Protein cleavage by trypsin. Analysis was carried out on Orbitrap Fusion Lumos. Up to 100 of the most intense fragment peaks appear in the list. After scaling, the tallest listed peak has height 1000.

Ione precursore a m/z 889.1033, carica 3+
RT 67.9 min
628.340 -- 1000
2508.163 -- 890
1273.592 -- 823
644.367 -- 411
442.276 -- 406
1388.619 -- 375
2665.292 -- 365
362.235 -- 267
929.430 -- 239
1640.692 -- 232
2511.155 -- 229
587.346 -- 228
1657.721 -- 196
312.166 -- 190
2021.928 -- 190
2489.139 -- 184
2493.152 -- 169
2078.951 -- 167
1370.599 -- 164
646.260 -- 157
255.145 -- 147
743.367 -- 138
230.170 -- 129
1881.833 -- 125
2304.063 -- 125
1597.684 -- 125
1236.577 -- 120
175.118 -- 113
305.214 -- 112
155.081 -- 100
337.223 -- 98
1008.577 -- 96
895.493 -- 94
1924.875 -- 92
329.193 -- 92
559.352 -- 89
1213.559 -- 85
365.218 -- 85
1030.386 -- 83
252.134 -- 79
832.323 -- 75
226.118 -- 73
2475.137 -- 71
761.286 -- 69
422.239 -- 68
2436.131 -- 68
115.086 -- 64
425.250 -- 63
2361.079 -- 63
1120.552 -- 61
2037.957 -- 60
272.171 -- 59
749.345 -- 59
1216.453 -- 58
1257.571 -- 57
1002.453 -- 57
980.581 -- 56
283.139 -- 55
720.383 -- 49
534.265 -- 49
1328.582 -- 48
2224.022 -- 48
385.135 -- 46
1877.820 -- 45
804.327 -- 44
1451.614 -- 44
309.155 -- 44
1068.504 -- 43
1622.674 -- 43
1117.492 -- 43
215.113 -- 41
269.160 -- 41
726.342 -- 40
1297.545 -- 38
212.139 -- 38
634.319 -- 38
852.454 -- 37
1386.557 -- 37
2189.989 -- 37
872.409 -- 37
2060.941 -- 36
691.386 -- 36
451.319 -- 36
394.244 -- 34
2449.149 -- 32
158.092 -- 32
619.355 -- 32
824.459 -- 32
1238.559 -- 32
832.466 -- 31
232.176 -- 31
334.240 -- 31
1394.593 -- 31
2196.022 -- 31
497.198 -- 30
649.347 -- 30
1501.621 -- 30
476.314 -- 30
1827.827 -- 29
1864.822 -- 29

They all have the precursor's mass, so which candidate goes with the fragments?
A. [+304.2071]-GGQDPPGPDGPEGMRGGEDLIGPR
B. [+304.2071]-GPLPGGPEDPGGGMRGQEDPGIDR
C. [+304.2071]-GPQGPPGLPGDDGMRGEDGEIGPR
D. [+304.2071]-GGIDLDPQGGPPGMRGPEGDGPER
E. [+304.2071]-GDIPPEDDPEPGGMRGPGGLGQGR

[+304.2071]-GPQGPPGLPGDDGMRGEDGEIGPR, listed as C.

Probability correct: 0.99
Matched peaks:
* 628.340 = y6
* 1273.592 = y12
* 644.367 = b4
* 442.276 = y4
* 1388.619 = y13
* 2665.292 = p
* 362.235 = b1
* 929.430 = y9
* 1640.692 = y16-NH3
* 587.346 = b3
* 1657.721 = y16
* 312.166 = y3-NH3
* 2021.928 = y20
* 2078.951 = y21
* 1370.599 = y13-H2O
* 255.145 = y2-NH3
* 743.367 = y7
* 2304.063 = y23
* 175.118 = y1
* 305.214 = whole tag
* 155.081 = GP internal
* 1008.577 = b8
* 895.493 = b7
* 1924.875 = y19
* 329.193 = y3
* 559.352 = a3
* 365.218 = PPGL internal
* 252.134 = GPP internal
* 226.118 = PQ internal
* 422.239 = PGLPG internal
* 425.250 = y4-NH3
* 2037.957 = b18
* 272.171 = y2
* 980.581 = a8
* 283.139 = PQG internal
* 534.265 = y10-H2O^2
* 2224.022 = b20
* 385.135 = PGDD internal
* 309.155 = GPPG internal
* 1068.504 = y10-NH3
* 726.342 = y7-NH3
* 2189.989 = y22-NH3
* 872.409 = y8
* 2060.941 = y21-H2O
* 158.092 = y1-NH3
* 334.240 = a1
* 2196.022 = a20
* 1827.827 = y18